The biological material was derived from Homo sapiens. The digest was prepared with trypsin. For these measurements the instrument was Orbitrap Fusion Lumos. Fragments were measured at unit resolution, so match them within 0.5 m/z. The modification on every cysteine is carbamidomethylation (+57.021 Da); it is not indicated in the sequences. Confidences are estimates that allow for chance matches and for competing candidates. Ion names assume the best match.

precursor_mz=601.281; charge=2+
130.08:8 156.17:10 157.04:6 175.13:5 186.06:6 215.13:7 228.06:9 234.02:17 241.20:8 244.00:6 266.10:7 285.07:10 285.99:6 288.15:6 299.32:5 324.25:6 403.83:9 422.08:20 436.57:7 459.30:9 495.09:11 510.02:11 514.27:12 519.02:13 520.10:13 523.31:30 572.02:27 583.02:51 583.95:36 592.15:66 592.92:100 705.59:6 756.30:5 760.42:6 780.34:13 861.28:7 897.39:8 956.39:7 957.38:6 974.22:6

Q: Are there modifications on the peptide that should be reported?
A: No modifications to list.

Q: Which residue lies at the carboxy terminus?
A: Arginine (R).

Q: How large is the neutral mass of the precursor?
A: 1200.547 Da, i.e. (m/z − 1.00728) × 2.

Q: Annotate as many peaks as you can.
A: {"y(1)": 175.13, "b(2)": 228.06, "y(2)-H2O": 244.00, "b(4)-H2O": 422.08, "b(11)++ or y(11)-H2O++": 514.27, "y(5)": 519.02, "y(11)++": 523.31, "precursor-H2O++": 592.15, "y(10)-H2O": 956.39, "y(10)": 974.22}

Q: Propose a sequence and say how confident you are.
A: {"RADPGADGEASR": "90%"}

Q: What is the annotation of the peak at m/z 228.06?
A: The peak at m/z 228.06 comes from b(2), that is, the first 2 residues (RA), charge 1+.

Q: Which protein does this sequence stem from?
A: DNA polymerase epsilon catalytic subunit A (POLE, Q07864), residues 10 to 21.

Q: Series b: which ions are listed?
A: b2.